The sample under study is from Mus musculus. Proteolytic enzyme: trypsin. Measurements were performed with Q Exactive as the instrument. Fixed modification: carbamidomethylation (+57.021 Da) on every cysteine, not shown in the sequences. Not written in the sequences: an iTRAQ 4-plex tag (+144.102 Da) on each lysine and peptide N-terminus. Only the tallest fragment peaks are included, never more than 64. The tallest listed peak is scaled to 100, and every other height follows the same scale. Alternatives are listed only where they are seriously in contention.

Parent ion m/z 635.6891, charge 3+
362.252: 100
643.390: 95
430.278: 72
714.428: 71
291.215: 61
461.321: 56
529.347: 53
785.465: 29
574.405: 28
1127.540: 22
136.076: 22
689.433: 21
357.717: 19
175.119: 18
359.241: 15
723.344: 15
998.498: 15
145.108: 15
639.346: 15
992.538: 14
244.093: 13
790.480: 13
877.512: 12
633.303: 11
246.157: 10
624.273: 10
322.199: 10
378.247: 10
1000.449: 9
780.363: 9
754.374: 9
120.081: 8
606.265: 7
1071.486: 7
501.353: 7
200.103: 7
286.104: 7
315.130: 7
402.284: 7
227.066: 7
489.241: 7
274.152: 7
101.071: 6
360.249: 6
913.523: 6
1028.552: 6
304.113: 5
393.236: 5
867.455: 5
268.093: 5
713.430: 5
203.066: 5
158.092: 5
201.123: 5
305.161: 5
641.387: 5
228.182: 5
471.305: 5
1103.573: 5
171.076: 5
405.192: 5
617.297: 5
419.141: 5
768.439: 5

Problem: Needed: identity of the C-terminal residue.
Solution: K = lysine.

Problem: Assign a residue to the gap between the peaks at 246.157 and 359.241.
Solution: Observed difference: 113.084. Matching residue: leucine or isoleucine (L/I). Residue mass: 113.084.

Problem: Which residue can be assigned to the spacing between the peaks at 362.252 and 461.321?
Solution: For a gap of 99.069, the match is valine (V), with residue mass 99.068.

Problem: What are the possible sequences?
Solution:
  TLAVNAAQDSTDLVAK (prob. 99%)

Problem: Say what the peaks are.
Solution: imm. Q (101.071) | tag ion (145.108) | internal-AQ (200.103) | internal-DS (203.066) | internal-QD (244.093) | b1 (246.157) | internal-DST-H2O (286.104) | y1 (291.215) | internal-DST (304.113) | internal-AQD (315.130) | b2 (359.241) | y2 (362.252) | a3 (402.284) | internal-DSTD (419.141) | b3 (430.278) | y3 (461.321) | a4 (501.353) | b4 (529.347) | y4 (574.405) | b5 (643.390) | y5 (689.433) | b6 (714.428) | b7-NH3 (768.439) | b7 (785.465) | y6 (790.480) | y7 (877.512) | b8 (913.523) | y8 (992.538) | b9 (1028.552) | y9-NH3 (1103.573)